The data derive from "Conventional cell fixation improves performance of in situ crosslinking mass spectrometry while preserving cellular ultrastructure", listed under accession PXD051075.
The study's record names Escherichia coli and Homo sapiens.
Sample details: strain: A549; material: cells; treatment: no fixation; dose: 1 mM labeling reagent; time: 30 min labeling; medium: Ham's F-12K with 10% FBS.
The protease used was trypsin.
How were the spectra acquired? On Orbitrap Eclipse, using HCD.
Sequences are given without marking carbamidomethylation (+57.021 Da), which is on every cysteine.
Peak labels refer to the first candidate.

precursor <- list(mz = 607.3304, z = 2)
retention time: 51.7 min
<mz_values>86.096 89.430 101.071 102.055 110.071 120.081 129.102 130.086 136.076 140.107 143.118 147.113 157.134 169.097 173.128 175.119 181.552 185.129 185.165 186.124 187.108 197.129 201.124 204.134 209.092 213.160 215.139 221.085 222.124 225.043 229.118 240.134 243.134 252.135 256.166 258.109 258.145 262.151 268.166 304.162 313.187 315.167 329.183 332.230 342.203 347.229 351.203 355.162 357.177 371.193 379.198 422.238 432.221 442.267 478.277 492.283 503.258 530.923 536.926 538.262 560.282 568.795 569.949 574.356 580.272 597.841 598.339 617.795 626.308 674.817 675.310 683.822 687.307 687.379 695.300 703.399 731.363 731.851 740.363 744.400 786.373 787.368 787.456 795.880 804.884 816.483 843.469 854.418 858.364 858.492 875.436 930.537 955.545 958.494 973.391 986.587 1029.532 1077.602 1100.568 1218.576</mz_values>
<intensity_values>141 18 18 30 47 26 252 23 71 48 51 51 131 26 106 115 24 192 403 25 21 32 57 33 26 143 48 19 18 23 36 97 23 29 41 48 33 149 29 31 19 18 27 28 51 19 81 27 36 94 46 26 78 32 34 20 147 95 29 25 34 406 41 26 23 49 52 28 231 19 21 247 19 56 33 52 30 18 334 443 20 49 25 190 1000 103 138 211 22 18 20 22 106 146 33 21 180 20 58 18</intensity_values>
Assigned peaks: 86.10 (imm(L/I)) | 102.06 (imm(E)) | 157.13 (a2) | 175.12 (y1) | 185.13 (b2) | 256.17 (b3) | 258.11 (internal-AAD) | 304.16 (y2) | 313.19 (internal-GK[Propionyl]A) | 357.18 (internal-AADV) | 371.19 (b4) | 422.24 (y8++) | 432.22 (y4) | 503.26 (y5) | 687.38 (y6) | 744.40 (y7) | 843.47 (y8) | 958.49 (y9) | 1029.53 (y10) | 1100.57 (y11)
Best hit: LAADVGK[Propionyl]AGAER
Probability: 0.90
Elemental formula: C51H88N16O18; Theoretical neutral mass: 1212.6463 Da; Precursor error: -0.0 ppm; Cleavages seen: 10 of 11; Protein match: ADP/ATP translocase 2 (SLC25A5, P05141); Residues whose order the peaks leave open: G9-A10